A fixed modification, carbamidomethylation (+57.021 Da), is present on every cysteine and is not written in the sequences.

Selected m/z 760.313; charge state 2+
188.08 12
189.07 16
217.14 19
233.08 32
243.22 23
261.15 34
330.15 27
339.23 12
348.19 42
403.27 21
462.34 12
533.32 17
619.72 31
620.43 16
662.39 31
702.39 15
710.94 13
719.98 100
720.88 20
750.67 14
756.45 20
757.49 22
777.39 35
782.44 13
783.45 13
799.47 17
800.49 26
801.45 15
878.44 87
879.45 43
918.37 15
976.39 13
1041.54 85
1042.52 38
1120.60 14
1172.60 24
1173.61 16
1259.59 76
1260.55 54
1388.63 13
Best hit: MESMYTDEAWTR
Estimated probability: 99%
Molecular formula: C64H94N16O23S2 | Explained intensity: 60% | Bonds covered: 9 of 11 | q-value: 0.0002 | Observed mass: 1518.611 Da | Order not shown by the fragments: W10-R12
Peak labels: 233.08 -> a2+; 243.22 -> b2-H2O+; 261.15 -> b2+; 330.15 -> b3-H2O+; 348.19 -> b3+; 462.34 -> y3+; 533.32 -> y4+; 662.39 -> y5+; 777.39 -> y6+; 878.44 -> y7+; 879.45 -> y7+ iso1; 1041.54 -> y8+; 1042.52 -> y8+ iso1; 1172.60 -> y9+; 1173.61 -> y9+ iso1; 1259.59 -> y10+; 1260.55 -> y10+ iso1; 1388.63 -> y11+

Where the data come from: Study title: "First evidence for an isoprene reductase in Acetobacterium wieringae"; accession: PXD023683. Recorded for this sample: organism: enrichment culture (Acetobacterium wieringae and Comamonas sp.); material: cells; medium: H2/bicarbonate minimal medium; treatment: isoprene; time: 10 days. The digest was prepared with trypsin. The peptide ions were fragmented by HCD; the mass spectrometer was Orbitrap Fusion Lumos. Fragment tolerance: 0.5 m/z.